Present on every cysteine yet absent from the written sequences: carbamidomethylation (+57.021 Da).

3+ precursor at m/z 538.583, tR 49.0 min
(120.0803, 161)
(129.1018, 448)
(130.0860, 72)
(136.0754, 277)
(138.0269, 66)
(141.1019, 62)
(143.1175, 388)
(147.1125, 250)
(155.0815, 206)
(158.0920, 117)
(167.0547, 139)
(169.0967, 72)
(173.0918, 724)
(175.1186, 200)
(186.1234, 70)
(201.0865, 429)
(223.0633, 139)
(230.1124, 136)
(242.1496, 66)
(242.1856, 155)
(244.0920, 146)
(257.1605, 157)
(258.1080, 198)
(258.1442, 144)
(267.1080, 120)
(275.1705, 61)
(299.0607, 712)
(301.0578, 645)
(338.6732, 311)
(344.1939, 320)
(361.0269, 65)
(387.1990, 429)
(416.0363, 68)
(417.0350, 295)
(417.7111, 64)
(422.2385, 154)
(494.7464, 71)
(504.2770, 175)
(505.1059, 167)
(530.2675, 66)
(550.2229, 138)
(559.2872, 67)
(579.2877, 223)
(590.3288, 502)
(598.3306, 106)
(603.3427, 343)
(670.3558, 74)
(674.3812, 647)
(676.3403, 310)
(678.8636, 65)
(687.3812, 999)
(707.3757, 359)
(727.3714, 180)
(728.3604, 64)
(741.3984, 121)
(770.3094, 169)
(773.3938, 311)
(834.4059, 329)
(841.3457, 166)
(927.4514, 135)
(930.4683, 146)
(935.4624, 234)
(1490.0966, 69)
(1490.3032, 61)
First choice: HEPDAYGAPPPSYGR
Confidence: 99%
Theoretical neutral mass: 1612.7270 Da
Explained intensity: 19%
Order taken from the database: H1-E2, P3-A5, Y6-G7, P11-G14
Peak assignments: y1+ +R at 175.1186, y5+ at 579.2877, y6+ +P at 676.3403, y6++ at 338.6732, y7+ +P at 773.3938, y7++ at 387.1990, b2+ +HE at 267.1080, b5+ +PDA at 550.2229, b7+ +YG at 770.3094, b8+ +A at 841.3457, y1-NH3+ at 158.0920, imm. Y at 136.0754

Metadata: The origin of the sample is Triticum aestivum. Sample details: material: leaf. The proteins had been digested by trypsin. What were the spectra measured on? Orbitrap Fusion.